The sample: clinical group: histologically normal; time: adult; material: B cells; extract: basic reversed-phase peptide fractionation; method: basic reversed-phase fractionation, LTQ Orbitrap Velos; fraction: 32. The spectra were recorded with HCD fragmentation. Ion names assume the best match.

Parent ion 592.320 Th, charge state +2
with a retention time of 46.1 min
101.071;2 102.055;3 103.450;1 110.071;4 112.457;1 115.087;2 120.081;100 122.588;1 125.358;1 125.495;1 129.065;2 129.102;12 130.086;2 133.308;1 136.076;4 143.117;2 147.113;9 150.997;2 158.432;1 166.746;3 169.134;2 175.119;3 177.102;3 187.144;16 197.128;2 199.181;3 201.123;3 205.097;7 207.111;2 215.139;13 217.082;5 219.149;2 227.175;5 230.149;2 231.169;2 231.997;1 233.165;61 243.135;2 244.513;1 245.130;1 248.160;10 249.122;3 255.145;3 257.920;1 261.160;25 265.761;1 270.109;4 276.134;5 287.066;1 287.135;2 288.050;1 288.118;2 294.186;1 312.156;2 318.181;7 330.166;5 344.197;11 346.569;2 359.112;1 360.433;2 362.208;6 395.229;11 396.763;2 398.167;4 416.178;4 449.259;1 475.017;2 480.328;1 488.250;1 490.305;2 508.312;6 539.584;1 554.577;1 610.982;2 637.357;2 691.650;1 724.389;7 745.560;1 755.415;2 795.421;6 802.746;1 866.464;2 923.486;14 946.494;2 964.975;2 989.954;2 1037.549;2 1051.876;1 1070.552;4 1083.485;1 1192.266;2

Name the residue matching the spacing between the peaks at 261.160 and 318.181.
For a gap of 57.021, the match is glycine (G), with residue mass 57.021.

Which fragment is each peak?
147.113 -> y1, 248.160 -> y2, 395.229 -> y3, 508.312 -> y4, 637.357 -> y5, 724.389 -> y6, 795.421 -> y7, 866.464 -> y8, 923.486 -> y9, 1070.552 -> y10, 261.160 -> b2, 318.181 -> b3, 129.102 -> y1-H2O, 130.086 -> y1-NH3, 230.149 -> y2-H2O, 490.305 -> y4-H2O, 233.165 -> a2, 101.071 -> int. GA-CO, 129.065 -> int. GA, 177.102 -> int. FG-CO, 205.097 -> int. FG, 215.139 -> int. EL-CO, 217.082 -> int. SE, 243.135 -> int. EL, 249.122 -> int. FT, 270.109 -> int. ASE-H2O, 276.134 -> int. FGA, 287.135 -> int. GAAS, 288.118 -> int. ASE, 312.156 -> int. SEL-H2O, 330.166 -> int. SEL, 344.197 -> int. LFT-H2O, 362.208 -> int. LFT, 102.055 -> immonium E, 120.081 -> immonium F

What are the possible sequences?
IFGAASELFTK
Estimated confidence: confident, 99%

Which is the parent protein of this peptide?
Hydroxymethylglutaryl-CoA lyase, mitochondrial (HMGCL, P35914), residues 126 to 136.

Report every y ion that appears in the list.
y1, y2, y3, y4, y5, y6, y7, y8, y9 and y10.